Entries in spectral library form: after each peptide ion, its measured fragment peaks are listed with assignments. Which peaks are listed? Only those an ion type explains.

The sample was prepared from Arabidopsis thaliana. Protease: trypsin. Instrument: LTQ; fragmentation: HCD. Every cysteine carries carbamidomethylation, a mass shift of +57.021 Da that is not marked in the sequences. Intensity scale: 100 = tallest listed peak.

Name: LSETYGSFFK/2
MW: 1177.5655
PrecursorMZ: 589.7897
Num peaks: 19
102.055 41 immonium E
120.081 81 immonium F
129.102 63 y(1)-H2O
130.086 32 y(1)-NH3
136.075 100 immonium Y
147.112 71 y(1)
173.128 90 a(2)
183.112 45 b(2)-H2O
189.087 22 internal SE-CO
201.123 91 b(2)
217.082 28 internal SE
294.180 32 y(2)
312.153 24 b(3)-H2O
441.250 21 y(3)
585.302 59 y(5)
748.365 50 y(6)
849.412 52 y(7)
978.450 41 y(8)
1065.483 55 y(9)
Estimated confidence: near certain, 99%